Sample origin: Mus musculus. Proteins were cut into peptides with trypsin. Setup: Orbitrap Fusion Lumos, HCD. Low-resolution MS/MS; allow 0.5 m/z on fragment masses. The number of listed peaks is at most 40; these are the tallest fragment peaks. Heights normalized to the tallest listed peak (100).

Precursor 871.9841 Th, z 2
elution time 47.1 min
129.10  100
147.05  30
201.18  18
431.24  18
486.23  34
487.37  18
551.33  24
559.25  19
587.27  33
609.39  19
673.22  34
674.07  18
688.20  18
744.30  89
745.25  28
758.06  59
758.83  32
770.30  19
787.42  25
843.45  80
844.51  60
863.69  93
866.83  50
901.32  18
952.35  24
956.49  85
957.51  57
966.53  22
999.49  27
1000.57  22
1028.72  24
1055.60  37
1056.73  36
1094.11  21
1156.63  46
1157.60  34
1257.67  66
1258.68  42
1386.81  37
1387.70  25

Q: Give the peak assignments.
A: y1 +K = 147.05, y4 +GNI = 431.24, y6 +QN = 673.22, y7 +A = 744.30, y8 +V = 843.45, y9 +L = 956.49, y10 +V = 1055.60, y11 +T = 1156.63, y12 +T = 1257.67, y13 +E = 1386.81, y14 2+ +K = 758.06, b4 = 486.23, b5 +T = 587.27, b6 +T = 688.20, b7 +V = 787.42, b9 +LV = 999.49, y1-H2O = 129.10, b7-NH3 = 770.30, a2 = 201.18, a5 = 559.25, y6 isotope = 674.07, y7 isotope = 745.25, y9 isotope = 957.51, b9 isotope = 1000.57, y11 isotope = 1157.60, y12 isotope = 1258.68, y13 isotope = 1387.70

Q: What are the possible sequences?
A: DIKETTVLVAQNGNIK, probability 99%